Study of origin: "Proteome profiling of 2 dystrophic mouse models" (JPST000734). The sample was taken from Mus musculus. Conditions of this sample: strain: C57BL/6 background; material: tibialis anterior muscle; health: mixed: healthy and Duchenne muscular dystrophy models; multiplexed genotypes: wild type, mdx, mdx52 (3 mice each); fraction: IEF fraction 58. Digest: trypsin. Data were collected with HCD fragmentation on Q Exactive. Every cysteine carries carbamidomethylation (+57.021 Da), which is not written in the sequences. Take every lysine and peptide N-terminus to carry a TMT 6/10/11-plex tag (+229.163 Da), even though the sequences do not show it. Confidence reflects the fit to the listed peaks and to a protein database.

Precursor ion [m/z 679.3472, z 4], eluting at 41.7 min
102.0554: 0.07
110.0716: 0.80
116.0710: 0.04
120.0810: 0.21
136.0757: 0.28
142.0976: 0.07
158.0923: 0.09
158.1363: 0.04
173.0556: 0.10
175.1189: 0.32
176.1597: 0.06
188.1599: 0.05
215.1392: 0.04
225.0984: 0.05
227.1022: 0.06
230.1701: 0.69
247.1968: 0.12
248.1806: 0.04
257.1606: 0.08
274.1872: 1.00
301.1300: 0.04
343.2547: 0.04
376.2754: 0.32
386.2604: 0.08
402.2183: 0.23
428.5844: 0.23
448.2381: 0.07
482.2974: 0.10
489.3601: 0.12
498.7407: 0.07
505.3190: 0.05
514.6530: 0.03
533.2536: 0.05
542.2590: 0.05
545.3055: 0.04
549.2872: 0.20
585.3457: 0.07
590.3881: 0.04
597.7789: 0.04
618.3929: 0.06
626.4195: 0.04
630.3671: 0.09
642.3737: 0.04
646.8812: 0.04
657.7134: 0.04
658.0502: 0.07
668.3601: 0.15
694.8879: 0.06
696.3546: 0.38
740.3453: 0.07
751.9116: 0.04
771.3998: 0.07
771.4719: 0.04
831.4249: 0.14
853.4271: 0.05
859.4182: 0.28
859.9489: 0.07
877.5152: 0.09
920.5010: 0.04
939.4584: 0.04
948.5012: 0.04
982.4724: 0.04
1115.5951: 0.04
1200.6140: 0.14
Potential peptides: {"GDFFYHSENPKYPEVGDVR": "high"}
Theoretical neutral mass: 2713.3542 Da; Error: +2.0 ppm; Share of listed intensity explained: 69%; Backbone bonds with an ion: 12 of 18; Organism: Mus musculus; Order not fixed by the main ion series: G1-D2, P10-Y12, P13-E14, V15-D17
Explained peaks: imm. E = 102.0554, imm. H = 110.0716, imm. F = 120.0810, imm. Y = 136.0757, y1-17 = 158.0923, GD internal = 173.0556, y1 = 175.1189, HS internal = 225.0984, PE internal = 227.1022, tag ion = 230.1701, y2-17 = 257.1606, y2 = 274.1872, YH internal = 301.1300, b2 = 402.2183, b6^2 = 498.7407, b7-18^2 = 533.2536, b7^2 = 542.2590, y5 = 545.3055, b3 = 549.2872, b8-18^2 = 597.7789, a4 = 668.3601, y10^2 = 694.8879, b4 = 696.3546, y11^2 = 751.9116, y7 = 771.3998, a5 = 831.4249, b5 = 859.4182, y13^2 = 859.9489